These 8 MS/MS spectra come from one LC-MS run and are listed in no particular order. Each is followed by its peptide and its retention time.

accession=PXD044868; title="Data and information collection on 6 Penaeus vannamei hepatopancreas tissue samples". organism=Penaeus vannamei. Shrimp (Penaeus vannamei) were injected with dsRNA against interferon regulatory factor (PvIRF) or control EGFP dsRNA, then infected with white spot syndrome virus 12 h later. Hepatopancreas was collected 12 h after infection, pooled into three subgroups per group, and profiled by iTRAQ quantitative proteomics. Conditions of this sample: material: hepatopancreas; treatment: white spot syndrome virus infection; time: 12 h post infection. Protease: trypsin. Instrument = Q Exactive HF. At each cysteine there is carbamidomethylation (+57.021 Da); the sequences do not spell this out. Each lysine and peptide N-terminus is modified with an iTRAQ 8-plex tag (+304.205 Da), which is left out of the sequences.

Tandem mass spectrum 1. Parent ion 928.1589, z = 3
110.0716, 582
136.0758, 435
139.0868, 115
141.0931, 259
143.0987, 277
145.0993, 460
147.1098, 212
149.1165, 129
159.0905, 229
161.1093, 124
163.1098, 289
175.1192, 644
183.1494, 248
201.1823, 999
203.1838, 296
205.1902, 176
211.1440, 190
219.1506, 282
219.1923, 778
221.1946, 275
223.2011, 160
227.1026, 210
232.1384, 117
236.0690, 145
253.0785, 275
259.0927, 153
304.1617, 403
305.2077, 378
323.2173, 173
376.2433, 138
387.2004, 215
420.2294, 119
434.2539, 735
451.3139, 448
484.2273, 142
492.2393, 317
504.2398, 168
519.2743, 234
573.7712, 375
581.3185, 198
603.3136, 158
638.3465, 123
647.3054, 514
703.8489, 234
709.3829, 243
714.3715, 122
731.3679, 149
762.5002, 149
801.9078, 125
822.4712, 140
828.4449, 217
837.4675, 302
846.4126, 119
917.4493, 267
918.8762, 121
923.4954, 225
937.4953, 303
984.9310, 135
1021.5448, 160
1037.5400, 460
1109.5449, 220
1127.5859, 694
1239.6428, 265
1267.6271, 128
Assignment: EFGAIDGDNKPIWQVAEER, confident
Explained peaks:
110.0716, 582 <unassigned>
136.0758, 435 <unassigned>
139.0868, 115 <unassigned>
141.0931, 259 <unassigned>
143.0987, 277 <unassigned>
145.0993, 460 <unassigned>
147.1098, 212 <unassigned>
149.1165, 129 <unassigned>
159.0905, 229 <imm. W>
161.1093, 124 <unassigned>
163.1098, 289 <unassigned>
175.1192, 644 <y1>
183.1494, 248 <unassigned>
201.1823, 999 <unassigned>
203.1838, 296 <unassigned>
205.1902, 176 <unassigned>
211.1440, 190 <unassigned>
219.1506, 282 <unassigned>
219.1923, 778 <unassigned>
221.1946, 275 <unassigned>
223.2011, 160 <unassigned>
227.1026, 210 <unassigned>
232.1384, 117 <unassigned>
236.0690, 145 <unassigned>
253.0785, 275 <unassigned>
259.0927, 153 <unassigned>
304.1617, 403 <y2>
305.2077, 378 <unassigned>
323.2173, 173 <unassigned>
376.2433, 138 <unassigned>
387.2004, 215 <unassigned>
420.2294, 119 <unassigned>
434.2539, 735 <b1>
451.3139, 448 <unassigned>
484.2273, 142 <unassigned>
492.2393, 317 <unassigned>
504.2398, 168 <y4>
519.2743, 234 <unassigned>
573.7712, 375 <unassigned>
581.3185, 198 <b2>
603.3136, 158 <y5>
638.3465, 123 <b3>
647.3054, 514 <unassigned>
703.8489, 234 <unassigned>
709.3829, 243 <b4>
714.3715, 122 <unassigned>
731.3679, 149 <y6>
762.5002, 149 <unassigned>
801.9078, 125 <unassigned>
822.4712, 140 <b5>
828.4449, 217 <b10(2+)>
837.4675, 302 <y11(2+)>
846.4126, 119 <unassigned>
917.4493, 267 <y7>
918.8762, 121 <unassigned>
923.4954, 225 <y13(2+)>
937.4953, 303 <b6>
984.9310, 135 <unassigned>
1021.5448, 160 <unassigned>
1037.5400, 460 <y15(2+)>
1109.5449, 220 <b8>
1127.5859, 694 <y9>
1239.6428, 265 <unassigned>
1267.6271, 128 <unassigned>
RT: 46.6 min

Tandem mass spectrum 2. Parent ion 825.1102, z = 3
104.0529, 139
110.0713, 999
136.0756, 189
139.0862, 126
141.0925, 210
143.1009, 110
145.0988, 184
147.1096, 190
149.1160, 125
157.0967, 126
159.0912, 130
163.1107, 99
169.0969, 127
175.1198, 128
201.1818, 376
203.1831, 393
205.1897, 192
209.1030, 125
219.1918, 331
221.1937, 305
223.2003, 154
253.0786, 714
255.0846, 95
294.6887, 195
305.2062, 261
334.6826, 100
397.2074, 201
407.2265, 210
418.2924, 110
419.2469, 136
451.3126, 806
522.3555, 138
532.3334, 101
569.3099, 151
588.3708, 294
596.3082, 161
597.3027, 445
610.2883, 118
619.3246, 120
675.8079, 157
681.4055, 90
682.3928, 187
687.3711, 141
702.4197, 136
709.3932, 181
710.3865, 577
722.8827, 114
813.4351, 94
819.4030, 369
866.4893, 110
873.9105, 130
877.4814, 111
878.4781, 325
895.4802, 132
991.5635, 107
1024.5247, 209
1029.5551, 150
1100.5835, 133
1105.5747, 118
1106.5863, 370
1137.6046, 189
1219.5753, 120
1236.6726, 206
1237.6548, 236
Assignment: NITFDELVHAYSEQAK, confident
Explained peaks:
104.0529, 139 <unassigned>
110.0713, 999 <imm. H>
136.0756, 189 <imm. Y>
139.0862, 126 <unassigned>
141.0925, 210 <unassigned>
143.1009, 110 <unassigned>
145.0988, 184 <unassigned>
147.1096, 190 <unassigned>
149.1160, 125 <unassigned>
157.0967, 126 <unassigned>
159.0912, 130 <unassigned>
163.1107, 99 <unassigned>
169.0969, 127 <unassigned>
175.1198, 128 <unassigned>
201.1818, 376 <unassigned>
203.1831, 393 <unassigned>
205.1897, 192 <unassigned>
209.1030, 125 <unassigned>
219.1918, 331 <unassigned>
221.1937, 305 <unassigned>
223.2003, 154 <unassigned>
253.0786, 714 <unassigned>
255.0846, 95 <unassigned>
294.6887, 195 <unassigned>
305.2062, 261 <unassigned>
334.6826, 100 <unassigned>
397.2074, 201 <unassigned>
407.2265, 210 <unassigned>
418.2924, 110 <unassigned>
419.2469, 136 <unassigned>
451.3126, 806 <y1>
522.3555, 138 <y2>
532.3334, 101 <b2>
569.3099, 151 <unassigned>
588.3708, 294 <unassigned>
596.3082, 161 <unassigned>
597.3027, 445 <unassigned>
610.2883, 118 <unassigned>
619.3246, 120 <y8(2+)>
675.8079, 157 <unassigned>
681.4055, 90 <unassigned>
682.3928, 187 <unassigned>
687.3711, 141 <b9(2+)>
702.4197, 136 <unassigned>
709.3932, 181 <unassigned>
710.3865, 577 <unassigned>
722.8827, 114 <b10(2+)>
813.4351, 94 <unassigned>
819.4030, 369 <unassigned>
866.4893, 110 <y5>
873.9105, 130 <unassigned>
877.4814, 111 <b5-18>
878.4781, 325 <unassigned>
895.4802, 132 <b5>
991.5635, 107 <unassigned>
1024.5247, 209 <b6>
1029.5551, 150 <y6>
1100.5835, 133 <y7>
1105.5747, 118 <unassigned>
1106.5863, 370 <unassigned>
1137.6046, 189 <b7>
1219.5753, 120 <unassigned>
1236.6726, 206 <b8>
1237.6548, 236 <y8>
RT: 50.4 min

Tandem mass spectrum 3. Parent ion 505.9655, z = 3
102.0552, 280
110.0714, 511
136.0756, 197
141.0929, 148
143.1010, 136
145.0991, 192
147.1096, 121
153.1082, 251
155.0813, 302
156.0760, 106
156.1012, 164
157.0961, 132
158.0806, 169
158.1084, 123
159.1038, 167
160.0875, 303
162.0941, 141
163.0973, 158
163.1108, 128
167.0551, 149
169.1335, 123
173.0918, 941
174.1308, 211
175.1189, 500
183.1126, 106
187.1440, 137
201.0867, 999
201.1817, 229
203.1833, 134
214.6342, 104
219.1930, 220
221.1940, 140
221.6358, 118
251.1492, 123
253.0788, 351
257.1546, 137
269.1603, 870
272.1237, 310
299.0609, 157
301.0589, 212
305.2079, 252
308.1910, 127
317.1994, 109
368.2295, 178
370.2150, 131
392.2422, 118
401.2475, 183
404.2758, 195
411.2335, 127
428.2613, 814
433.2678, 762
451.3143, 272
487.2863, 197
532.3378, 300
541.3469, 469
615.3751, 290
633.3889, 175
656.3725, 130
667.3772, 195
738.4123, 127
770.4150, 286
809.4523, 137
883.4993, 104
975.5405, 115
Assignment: QVTINDLPVGR, confident
Explained peaks:
102.0552, 280 <unassigned>
110.0714, 511 <unassigned>
136.0756, 197 <unassigned>
141.0929, 148 <unassigned>
143.1010, 136 <unassigned>
145.0991, 192 <unassigned>
147.1096, 121 <unassigned>
153.1082, 251 <unassigned>
155.0813, 302 <unassigned>
156.0760, 106 <unassigned>
156.1012, 164 <unassigned>
157.0961, 132 <unassigned>
158.0806, 169 <unassigned>
158.1084, 123 <unassigned>
159.1038, 167 <unassigned>
160.0875, 303 <unassigned>
162.0941, 141 <unassigned>
163.0973, 158 <unassigned>
163.1108, 128 <unassigned>
167.0551, 149 <unassigned>
169.1335, 123 <unassigned>
173.0918, 941 <unassigned>
174.1308, 211 <unassigned>
175.1189, 500 <y1>
183.1126, 106 <unassigned>
187.1440, 137 <unassigned>
201.0867, 999 <unassigned>
201.1817, 229 <unassigned>
203.1833, 134 <unassigned>
214.6342, 104 <y4(2+)>
219.1930, 220 <unassigned>
221.1940, 140 <unassigned>
221.6358, 118 <unassigned>
251.1492, 123 <unassigned>
253.0788, 351 <unassigned>
257.1546, 137 <unassigned>
269.1603, 870 <unassigned>
272.1237, 310 <unassigned>
299.0609, 157 <unassigned>
301.0589, 212 <unassigned>
305.2079, 252 <unassigned>
308.1910, 127 <unassigned>
317.1994, 109 <unassigned>
368.2295, 178 <unassigned>
370.2150, 131 <unassigned>
392.2422, 118 <unassigned>
401.2475, 183 <unassigned>
404.2758, 195 <unassigned>
411.2335, 127 <y4-17>
428.2613, 814 <y4>
433.2678, 762 <b1>
451.3143, 272 <unassigned>
487.2863, 197 <unassigned>
532.3378, 300 <b2>
541.3469, 469 <y5>
615.3751, 290 <b3-18>
633.3889, 175 <b3>
656.3725, 130 <y6>
667.3772, 195 <unassigned>
738.4123, 127 <unassigned>
770.4150, 286 <y7>
809.4523, 137 <unassigned>
883.4993, 104 <y8>
975.5405, 115 <b6>
RT: 38.4 min

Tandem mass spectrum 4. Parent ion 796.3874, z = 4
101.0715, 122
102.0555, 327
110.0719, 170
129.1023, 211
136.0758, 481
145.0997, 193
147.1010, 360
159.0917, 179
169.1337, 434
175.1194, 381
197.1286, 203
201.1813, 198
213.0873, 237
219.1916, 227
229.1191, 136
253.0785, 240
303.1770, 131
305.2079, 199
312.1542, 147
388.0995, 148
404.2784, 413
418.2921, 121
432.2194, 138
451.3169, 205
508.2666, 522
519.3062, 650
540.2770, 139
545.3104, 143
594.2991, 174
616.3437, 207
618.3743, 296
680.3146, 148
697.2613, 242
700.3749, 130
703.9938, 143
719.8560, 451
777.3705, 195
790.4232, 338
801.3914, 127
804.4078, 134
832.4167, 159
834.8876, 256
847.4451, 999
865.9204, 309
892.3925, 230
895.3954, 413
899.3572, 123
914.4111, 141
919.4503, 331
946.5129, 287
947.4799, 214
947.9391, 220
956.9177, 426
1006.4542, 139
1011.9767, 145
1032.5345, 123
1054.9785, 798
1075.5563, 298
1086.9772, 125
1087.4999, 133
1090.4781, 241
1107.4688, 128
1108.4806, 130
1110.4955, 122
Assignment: EM(ox)PLCVHLVSDEYEQLSSEALEAGR, confident
Explained peaks:
101.0715, 122 <imm. Q>
102.0555, 327 <imm. E>
110.0719, 170 <imm. H>
129.1023, 211 <unassigned>
136.0758, 481 <imm. Y>
145.0997, 193 <unassigned>
147.1010, 360 <unassigned>
159.0917, 179 <unassigned>
169.1337, 434 <unassigned>
175.1194, 381 <y1>
197.1286, 203 <unassigned>
201.1813, 198 <unassigned>
213.0873, 237 <unassigned>
219.1916, 227 <unassigned>
229.1191, 136 <unassigned>
253.0785, 240 <unassigned>
303.1770, 131 <y3>
305.2079, 199 <unassigned>
312.1542, 147 <unassigned>
388.0995, 148 <unassigned>
404.2784, 413 <unassigned>
418.2921, 121 <unassigned>
432.2194, 138 <y4>
451.3169, 205 <unassigned>
508.2666, 522 <unassigned>
519.3062, 650 <unassigned>
540.2770, 139 <unassigned>
545.3104, 143 <y5>
594.2991, 174 <b7(2+)>
616.3437, 207 <y6>
618.3743, 296 <unassigned>
680.3146, 148 <unassigned>
697.2613, 242 <unassigned>
700.3749, 130 <b9(2+)>
703.9938, 143 <unassigned>
719.8560, 451 <unassigned>
777.3705, 195 <unassigned>
790.4232, 338 <unassigned>
801.3914, 127 <b11(2+)>
804.4078, 134 <unassigned>
832.4167, 159 <y8>
834.8876, 256 <unassigned>
847.4451, 999 <unassigned>
865.9204, 309 <b12(2+)>
892.3925, 230 <y16(2+)>
895.3954, 413 <unassigned>
899.3572, 123 <unassigned>
914.4111, 141 <unassigned>
919.4503, 331 <y9>
946.5129, 287 <unassigned>
947.4799, 214 <unassigned>
947.9391, 220 <unassigned>
956.9177, 426 <unassigned>
1006.4542, 139 <unassigned>
1011.9767, 145 <b14(2+)>
1032.5345, 123 <y10>
1054.9785, 798 <unassigned>
1075.5563, 298 <unassigned>
1086.9772, 125 <unassigned>
1087.4999, 133 <unassigned>
1090.4781, 241 <unassigned>
1107.4688, 128 <unassigned>
1108.4806, 130 <unassigned>
1110.4955, 122 <unassigned>
RT: 53.0 min

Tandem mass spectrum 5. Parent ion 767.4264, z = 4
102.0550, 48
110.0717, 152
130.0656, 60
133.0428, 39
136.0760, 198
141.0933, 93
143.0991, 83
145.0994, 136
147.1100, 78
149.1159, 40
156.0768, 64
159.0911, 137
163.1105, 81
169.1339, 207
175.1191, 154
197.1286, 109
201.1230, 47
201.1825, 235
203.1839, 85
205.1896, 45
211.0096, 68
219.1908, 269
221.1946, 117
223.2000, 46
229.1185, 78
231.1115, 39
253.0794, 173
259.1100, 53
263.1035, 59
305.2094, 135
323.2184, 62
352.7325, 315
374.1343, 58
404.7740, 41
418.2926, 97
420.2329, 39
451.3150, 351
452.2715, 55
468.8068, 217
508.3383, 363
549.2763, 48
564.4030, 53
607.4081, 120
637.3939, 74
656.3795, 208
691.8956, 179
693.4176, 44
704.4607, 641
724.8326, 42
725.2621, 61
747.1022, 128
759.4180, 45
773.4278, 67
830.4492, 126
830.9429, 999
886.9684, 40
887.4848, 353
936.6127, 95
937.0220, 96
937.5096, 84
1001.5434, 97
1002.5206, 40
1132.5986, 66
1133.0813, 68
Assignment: KAQPYDAYDLVEFDVPVGK, confident
Explained peaks:
102.0550, 48 <imm. E>
110.0717, 152 <unassigned>
130.0656, 60 <unassigned>
133.0428, 39 <unassigned>
136.0760, 198 <imm. Y>
141.0933, 93 <unassigned>
143.0991, 83 <unassigned>
145.0994, 136 <unassigned>
147.1100, 78 <unassigned>
149.1159, 40 <unassigned>
156.0768, 64 <unassigned>
159.0911, 137 <unassigned>
163.1105, 81 <unassigned>
169.1339, 207 <VP-28 internal>
175.1191, 154 <unassigned>
197.1286, 109 <VP internal>
201.1230, 47 <DL-28 internal>
201.1825, 235 <unassigned>
203.1839, 85 <unassigned>
205.1896, 45 <unassigned>
211.0096, 68 <unassigned>
219.1908, 269 <unassigned>
221.1946, 117 <unassigned>
223.2000, 46 <unassigned>
229.1185, 78 <DL internal>
231.1115, 39 <unassigned>
253.0794, 173 <unassigned>
259.1100, 53 <unassigned>
263.1035, 59 <FD internal>
305.2094, 135 <unassigned>
323.2184, 62 <unassigned>
352.7325, 315 <y4(2+)>
374.1343, 58 <unassigned>
404.7740, 41 <b2(2+)>
418.2926, 97 <unassigned>
420.2329, 39 <unassigned>
451.3150, 351 <y1>
452.2715, 55 <unassigned>
468.8068, 217 <b3(2+)>
508.3383, 363 <y2>
549.2763, 48 <unassigned>
564.4030, 53 <unassigned>
607.4081, 120 <y3>
637.3939, 74 <unassigned>
656.3795, 208 <b6(2+)>
691.8956, 179 <b7(2+)>
693.4176, 44 <unassigned>
704.4607, 641 <y4>
724.8326, 42 <unassigned>
725.2621, 61 <unassigned>
747.1022, 128 <unassigned>
759.4180, 45 <unassigned>
773.4278, 67 <b8(2+)>
830.4492, 126 <unassigned>
830.9429, 999 <b9(2+)>
886.9684, 40 <unassigned>
887.4848, 353 <b10(2+)>
936.6127, 95 <b3>
937.0220, 96 <b11(2+)>
937.5096, 84 <unassigned>
1001.5434, 97 <b12(2+)>
1002.5206, 40 <unassigned>
1132.5986, 66 <b14(2+)>
1133.0813, 68 <unassigned>
RT: 48.9 min

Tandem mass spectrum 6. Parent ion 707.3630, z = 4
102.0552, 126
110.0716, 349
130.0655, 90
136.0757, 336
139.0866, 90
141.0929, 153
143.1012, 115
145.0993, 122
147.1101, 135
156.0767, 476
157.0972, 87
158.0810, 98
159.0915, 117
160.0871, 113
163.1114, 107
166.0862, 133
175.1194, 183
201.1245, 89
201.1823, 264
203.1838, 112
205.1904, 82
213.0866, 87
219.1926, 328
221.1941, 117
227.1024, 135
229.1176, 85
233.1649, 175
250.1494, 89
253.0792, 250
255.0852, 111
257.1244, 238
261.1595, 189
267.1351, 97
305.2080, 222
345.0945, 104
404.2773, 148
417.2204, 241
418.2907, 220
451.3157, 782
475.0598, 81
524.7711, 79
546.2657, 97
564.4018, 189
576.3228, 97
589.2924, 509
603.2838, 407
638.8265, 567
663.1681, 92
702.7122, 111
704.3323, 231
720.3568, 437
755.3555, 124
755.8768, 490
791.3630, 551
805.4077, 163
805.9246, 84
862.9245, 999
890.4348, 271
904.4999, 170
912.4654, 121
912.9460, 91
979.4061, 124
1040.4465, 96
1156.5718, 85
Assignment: QTFETHEVYAVDVIVSTGEGQGR, confident
Explained peaks:
102.0552, 126 <imm. E>
110.0716, 349 <imm. H>
130.0655, 90 <unassigned>
136.0757, 336 <imm. Y>
139.0866, 90 <unassigned>
141.0929, 153 <unassigned>
143.1012, 115 <unassigned>
145.0993, 122 <unassigned>
147.1101, 135 <unassigned>
156.0767, 476 <unassigned>
157.0972, 87 <unassigned>
158.0810, 98 <unassigned>
159.0915, 117 <unassigned>
160.0871, 113 <unassigned>
163.1114, 107 <unassigned>
166.0862, 133 <unassigned>
175.1194, 183 <y1>
201.1245, 89 <EV-28 internal>
201.1823, 264 <unassigned>
203.1838, 112 <unassigned>
205.1904, 82 <unassigned>
213.0866, 87 <unassigned>
219.1926, 328 <unassigned>
221.1941, 117 <unassigned>
227.1024, 135 <unassigned>
229.1176, 85 <EV internal>
233.1649, 175 <unassigned>
250.1494, 89 <unassigned>
253.0792, 250 <unassigned>
255.0852, 111 <unassigned>
257.1244, 238 <unassigned>
261.1595, 189 <unassigned>
267.1351, 97 <unassigned>
305.2080, 222 <unassigned>
345.0945, 104 <unassigned>
404.2773, 148 <unassigned>
417.2204, 241 <y4>
418.2907, 220 <unassigned>
451.3157, 782 <unassigned>
475.0598, 81 <unassigned>
524.7711, 79 <b6(2+)>
546.2657, 97 <y5>
564.4018, 189 <unassigned>
576.3228, 97 <unassigned>
589.2924, 509 <b7(2+)>
603.2838, 407 <y6>
638.8265, 567 <b8(2+)>
663.1681, 92 <unassigned>
702.7122, 111 <unassigned>
704.3323, 231 <y7>
720.3568, 437 <b9(2+)>
755.3555, 124 <unassigned>
755.8768, 490 <b10(2+)>
791.3630, 551 <y8>
805.4077, 163 <b11(2+)>
805.9246, 84 <unassigned>
862.9245, 999 <b12(2+)>
890.4348, 271 <y9>
904.4999, 170 <unassigned>
912.4654, 121 <b13(2+)>
912.9460, 91 <unassigned>
979.4061, 124 <unassigned>
1040.4465, 96 <unassigned>
1156.5718, 85 <unassigned>
RT: 48.9 min

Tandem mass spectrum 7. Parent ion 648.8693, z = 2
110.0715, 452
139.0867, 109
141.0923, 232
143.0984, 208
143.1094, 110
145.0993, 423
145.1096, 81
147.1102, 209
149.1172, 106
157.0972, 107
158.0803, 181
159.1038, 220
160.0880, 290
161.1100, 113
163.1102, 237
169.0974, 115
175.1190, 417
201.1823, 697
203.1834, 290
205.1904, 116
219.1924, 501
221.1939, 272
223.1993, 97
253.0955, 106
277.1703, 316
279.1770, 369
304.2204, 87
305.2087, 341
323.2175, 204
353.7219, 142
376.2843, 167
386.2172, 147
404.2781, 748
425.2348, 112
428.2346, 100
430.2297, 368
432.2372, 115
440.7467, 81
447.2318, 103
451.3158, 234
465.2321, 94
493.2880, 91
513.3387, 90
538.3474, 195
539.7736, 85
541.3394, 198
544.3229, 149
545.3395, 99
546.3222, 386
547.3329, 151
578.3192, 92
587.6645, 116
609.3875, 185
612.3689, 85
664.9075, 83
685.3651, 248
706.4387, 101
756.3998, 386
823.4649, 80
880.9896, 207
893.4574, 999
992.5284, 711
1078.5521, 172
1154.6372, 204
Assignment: VHAGGPGLER, confident
Explained peaks:
110.0715, 452 <imm. H>
139.0867, 109 <unassigned>
141.0923, 232 <unassigned>
143.0984, 208 <unassigned>
143.1094, 110 <unassigned>
145.0993, 423 <unassigned>
145.1096, 81 <unassigned>
147.1102, 209 <unassigned>
149.1172, 106 <unassigned>
157.0972, 107 <unassigned>
158.0803, 181 <unassigned>
159.1038, 220 <unassigned>
160.0880, 290 <unassigned>
161.1100, 113 <unassigned>
163.1102, 237 <unassigned>
169.0974, 115 <unassigned>
175.1190, 417 <y1>
201.1823, 697 <unassigned>
203.1834, 290 <unassigned>
205.1904, 116 <unassigned>
219.1924, 501 <unassigned>
221.1939, 272 <unassigned>
223.1993, 97 <unassigned>
253.0955, 106 <unassigned>
277.1703, 316 <unassigned>
279.1770, 369 <unassigned>
304.2204, 87 <unassigned>
305.2087, 341 <unassigned>
323.2175, 204 <unassigned>
353.7219, 142 <unassigned>
376.2843, 167 <a1>
386.2172, 147 <unassigned>
404.2781, 748 <b1>
425.2348, 112 <unassigned>
428.2346, 100 <unassigned>
430.2297, 368 <unassigned>
432.2372, 115 <unassigned>
440.7467, 81 <b7(2+)>
447.2318, 103 <y9(2+)>
451.3158, 234 <unassigned>
465.2321, 94 <unassigned>
493.2880, 91 <unassigned>
513.3387, 90 <a2>
538.3474, 195 <unassigned>
539.7736, 85 <unassigned>
541.3394, 198 <b2>
544.3229, 149 <unassigned>
545.3395, 99 <unassigned>
546.3222, 386 <unassigned>
547.3329, 151 <unassigned>
578.3192, 92 <unassigned>
587.6645, 116 <unassigned>
609.3875, 185 <unassigned>
612.3689, 85 <b3>
664.9075, 83 <unassigned>
685.3651, 248 <y7>
706.4387, 101 <unassigned>
756.3998, 386 <y8>
823.4649, 80 <b6>
880.9896, 207 <unassigned>
893.4574, 999 <y9>
992.5284, 711 <unassigned>
1078.5521, 172 <unassigned>
1154.6372, 204 <unassigned>
RT: 20.0 min

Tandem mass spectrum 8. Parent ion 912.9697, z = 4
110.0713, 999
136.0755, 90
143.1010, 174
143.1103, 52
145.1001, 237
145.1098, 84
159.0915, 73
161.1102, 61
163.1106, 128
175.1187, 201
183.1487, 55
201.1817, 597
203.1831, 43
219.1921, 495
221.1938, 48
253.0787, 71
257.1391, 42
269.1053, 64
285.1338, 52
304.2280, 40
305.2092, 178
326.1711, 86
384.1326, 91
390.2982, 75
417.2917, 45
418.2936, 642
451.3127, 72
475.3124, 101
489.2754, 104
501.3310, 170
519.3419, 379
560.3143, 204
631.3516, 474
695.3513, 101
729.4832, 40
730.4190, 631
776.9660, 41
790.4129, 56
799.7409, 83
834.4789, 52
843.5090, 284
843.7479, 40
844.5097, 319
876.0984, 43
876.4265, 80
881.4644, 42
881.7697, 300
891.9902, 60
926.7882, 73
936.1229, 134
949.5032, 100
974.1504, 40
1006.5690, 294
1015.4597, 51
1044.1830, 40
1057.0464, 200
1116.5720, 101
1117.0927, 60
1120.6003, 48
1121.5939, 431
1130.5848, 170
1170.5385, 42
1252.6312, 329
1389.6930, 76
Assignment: LTPLDFEKDDDTNFHMDYIVAASNLR, confident
Explained peaks:
110.0713, 999 <imm. H>
136.0755, 90 <imm. Y>
143.1010, 174 <unassigned>
143.1103, 52 <unassigned>
145.1001, 237 <unassigned>
145.1098, 84 <unassigned>
159.0915, 73 <unassigned>
161.1102, 61 <unassigned>
163.1106, 128 <unassigned>
175.1187, 201 <y1>
183.1487, 55 <unassigned>
201.1817, 597 <unassigned>
203.1831, 43 <unassigned>
219.1921, 495 <unassigned>
221.1938, 48 <unassigned>
253.0787, 71 <unassigned>
257.1391, 42 <FH-28 internal>
269.1053, 64 <HM internal>
285.1338, 52 <FH internal>
304.2280, 40 <unassigned>
305.2092, 178 <unassigned>
326.1711, 86 <PLD internal>
384.1326, 91 <HMD internal>
390.2982, 75 <a1>
417.2917, 45 <unassigned>
418.2936, 642 <b1>
451.3127, 72 <unassigned>
475.3124, 101 <unassigned>
489.2754, 104 <y4>
501.3310, 170 <b2-18>
519.3419, 379 <b2>
560.3143, 204 <y5>
631.3516, 474 <y6>
695.3513, 101 <y12(2+)>
729.4832, 40 <b4>
730.4190, 631 <y7>
776.9660, 41 <b8(2+)>
790.4129, 56 <unassigned>
799.7409, 83 <b15(3+)>
834.4789, 52 <b9(2+)>
843.5090, 284 <y8>
843.7479, 40 <y19(3+)>
844.5097, 319 <b5>
876.0984, 43 <unassigned>
876.4265, 80 <y15(2+)>
881.4644, 42 <unassigned>
881.7697, 300 <b17(3+)>
891.9902, 60 <b10(2+)>
926.7882, 73 <unassigned>
936.1229, 134 <b18(3+)>
949.5032, 100 <b11(2+)>
974.1504, 40 <unassigned>
1006.5690, 294 <y9>
1015.4597, 51 <unassigned>
1044.1830, 40 <y24(3+)>
1057.0464, 200 <b13(2+)>
1116.5720, 101 <unassigned>
1117.0927, 60 <unassigned>
1120.6003, 48 <b7>
1121.5939, 431 <y10>
1130.5848, 170 <b14(2+)>
1170.5385, 42 <unassigned>
1252.6312, 329 <y11>
1389.6930, 76 <y12>
RT: 53.0 min